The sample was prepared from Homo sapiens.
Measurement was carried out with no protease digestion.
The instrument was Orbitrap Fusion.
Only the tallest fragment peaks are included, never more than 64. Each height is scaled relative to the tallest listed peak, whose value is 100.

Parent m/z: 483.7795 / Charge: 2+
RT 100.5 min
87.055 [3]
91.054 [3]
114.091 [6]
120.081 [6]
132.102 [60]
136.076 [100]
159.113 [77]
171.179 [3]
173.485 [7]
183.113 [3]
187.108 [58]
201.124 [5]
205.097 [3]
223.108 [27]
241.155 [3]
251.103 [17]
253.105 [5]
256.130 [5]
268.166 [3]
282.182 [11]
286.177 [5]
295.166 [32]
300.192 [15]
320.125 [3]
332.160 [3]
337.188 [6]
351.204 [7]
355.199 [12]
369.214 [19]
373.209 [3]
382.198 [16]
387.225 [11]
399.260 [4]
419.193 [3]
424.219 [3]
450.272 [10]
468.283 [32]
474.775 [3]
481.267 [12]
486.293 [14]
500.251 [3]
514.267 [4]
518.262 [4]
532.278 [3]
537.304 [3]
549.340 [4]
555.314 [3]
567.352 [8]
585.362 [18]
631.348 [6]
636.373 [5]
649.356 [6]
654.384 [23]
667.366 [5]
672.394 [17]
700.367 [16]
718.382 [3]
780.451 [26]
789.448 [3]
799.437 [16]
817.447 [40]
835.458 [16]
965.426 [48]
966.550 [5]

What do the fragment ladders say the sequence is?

The precursor ion at m/z 483.7795 carries charge 2+, so its neutral mass is 965.544 Da.

The y series is read from the C-terminus and starts from water plus a proton (19.018):
y1 132.102: +113.084 = L/I
y2 295.166: +163.064 = Y
y3 382.198: +87.032 = S
y4 481.267: +99.069 = V
y(n) 667.366: +186.099 = a gap consistent with W, or S + V
y(n) 780.451: +113.085 = L/I
From the final y ion to the whole peptide (MH+): 186.10 = a gap consistent with S + V

Stepping through the b ions from the N-terminus, beginning from a proton (1.007):
b2 187.108: +186.101 = a gap consistent with S + V
b3 300.192: +113.084 = L/I
b4 387.225: +87.033 = S
b5 486.293: +99.068 = V
b6 585.362: +99.069 = V
b7 672.394: +87.032 = S
b8 835.458: +163.064 = Y
Spacing between the final b ion and MH+ minus water: 113.08 = L/I

From these steps alone: [186.101 Da]LSVVSYL. Each L may be isoleucine.

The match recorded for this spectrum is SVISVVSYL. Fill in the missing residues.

186.101 Da is SV, whose residues add up to 186.100.
The whole peptide comes to 965.543 Da, against 965.544 measured.

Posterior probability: 0.99
Assigned peaks:
114.09,y1-H2O
132.10,y1
136.08,immonium Y
159.11,a2
183.11,IS-H2O internal
187.11,b2
201.12,IS internal
223.11,SY-CO internal
251.10,SY internal
268.17,SVV-H2O internal
282.18,b3-H2O
286.18,SVV internal
295.17,y2
300.19,b3
369.21,b4-H2O
373.21,SVVS internal
382.20,y3
387.23,b4
399.26,VISV internal
468.28,b5-H2O
474.78,p-H2O++
481.27,y4
486.29,b5
567.35,b6-H2O
585.36,b6
649.36,y6-H2O
654.38,b7-H2O
667.37,y6
672.39,b7
780.45,y7
817.45,b8-H2O
835.46,b8
966.55,p